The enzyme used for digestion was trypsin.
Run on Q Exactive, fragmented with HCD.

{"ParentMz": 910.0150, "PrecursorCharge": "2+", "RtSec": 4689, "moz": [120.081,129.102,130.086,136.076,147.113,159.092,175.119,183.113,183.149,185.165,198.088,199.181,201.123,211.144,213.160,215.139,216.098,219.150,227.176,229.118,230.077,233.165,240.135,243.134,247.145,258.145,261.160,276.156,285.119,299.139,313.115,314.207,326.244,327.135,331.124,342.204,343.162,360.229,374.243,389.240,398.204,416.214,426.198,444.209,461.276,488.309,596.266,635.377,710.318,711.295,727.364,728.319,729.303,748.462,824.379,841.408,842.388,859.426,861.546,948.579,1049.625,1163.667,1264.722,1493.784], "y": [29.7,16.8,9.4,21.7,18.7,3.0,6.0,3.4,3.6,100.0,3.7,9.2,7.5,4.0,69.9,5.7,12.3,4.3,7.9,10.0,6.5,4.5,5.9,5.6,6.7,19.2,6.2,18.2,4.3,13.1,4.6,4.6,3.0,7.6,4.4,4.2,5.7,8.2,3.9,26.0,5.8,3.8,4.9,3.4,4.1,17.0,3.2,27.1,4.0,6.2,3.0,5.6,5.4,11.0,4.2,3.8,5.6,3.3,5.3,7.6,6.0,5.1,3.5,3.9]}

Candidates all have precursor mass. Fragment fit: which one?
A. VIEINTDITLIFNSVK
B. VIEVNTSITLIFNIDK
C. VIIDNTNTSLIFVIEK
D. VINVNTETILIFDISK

C, that is, VIIDNTNTSLIFVIEK.

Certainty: almost certain, 99%
Peak labels:
  147.113 y1
  276.156 y2
  389.240 y3
  488.309 y4
  635.377 y5
  748.462 y6
  861.546 y7
  948.579 y8
  1049.625 y9
  1163.667 y10
  1264.722 y11
  1493.784 y13
  213.160 b2
  326.244 b3
  129.102 y1-H2O
  130.086 y1-NH3
  258.145 y2-H2O
  185.165 a2
  183.113 int SL-H2O
  198.088 int NT-H2O
  199.181 int II-CO
  201.123 int SL
  215.139 int IE-CO
  216.098 int NT
  219.150 int FV-CO
  227.176 int II
  229.118 int ID
  230.077 int DN
  233.165 int IF-CO
  243.134 int IE
  247.145 int FV
  261.160 int IF
  313.115 int DNT-H2O
  314.207 int SLI
  331.124 int DNT
  342.204 int IID
  343.162 int IDN
  360.229 int IFV
  374.243 int LIF
  416.214 int NTSL
  444.209 int IDNT
  461.276 int SLIF
  120.081 imm(F)